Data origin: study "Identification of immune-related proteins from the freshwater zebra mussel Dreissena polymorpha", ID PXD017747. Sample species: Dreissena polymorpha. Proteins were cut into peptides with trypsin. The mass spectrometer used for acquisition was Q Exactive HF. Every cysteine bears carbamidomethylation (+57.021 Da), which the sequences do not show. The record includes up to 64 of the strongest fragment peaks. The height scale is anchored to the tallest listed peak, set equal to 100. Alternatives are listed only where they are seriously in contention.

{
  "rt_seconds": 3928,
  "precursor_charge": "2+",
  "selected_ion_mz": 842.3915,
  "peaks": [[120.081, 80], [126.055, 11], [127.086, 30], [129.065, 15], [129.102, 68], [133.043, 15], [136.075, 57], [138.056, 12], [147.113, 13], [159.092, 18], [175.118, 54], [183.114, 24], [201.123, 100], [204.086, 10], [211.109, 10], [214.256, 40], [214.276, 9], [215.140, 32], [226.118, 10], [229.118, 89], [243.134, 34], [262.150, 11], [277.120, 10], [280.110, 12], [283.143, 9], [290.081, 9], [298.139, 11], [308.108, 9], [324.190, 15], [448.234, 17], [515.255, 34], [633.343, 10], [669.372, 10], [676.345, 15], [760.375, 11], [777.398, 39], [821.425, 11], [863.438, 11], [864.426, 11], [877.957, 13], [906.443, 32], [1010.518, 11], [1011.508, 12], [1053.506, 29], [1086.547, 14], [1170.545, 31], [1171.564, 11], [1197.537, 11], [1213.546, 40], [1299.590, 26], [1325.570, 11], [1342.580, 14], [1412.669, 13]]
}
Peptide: EVIECFETGK(+43.01)WSR (confidence 90%)
Modifications: carbamylation on K10
Error: -2.3 ppm
Cleavages seen: 10 of 12
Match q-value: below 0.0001
Measured neutral mass: 1682.768 Da
Residues the ladder does not order: E1-V2, G9-K10
Matched peaks: 120.081: imm. F; 133.043: imm. C(cam); 159.092: imm. W; 175.118: y1; 201.123: a2; 211.109: b2-H2O; 215.140: internal IE-CO; 229.118: b2; 243.134: internal IE; 262.150: y2; 277.120: internal FE; 280.110: internal CF-CO; 290.081: internal EC; 308.108: internal CF; 324.190: b3-H2O; 448.234: y3; 676.345: y5; 760.375: y6-NH3; 777.398: y6; 906.443: y7; 1053.506: y8; 1213.546: y9; 1342.580: y10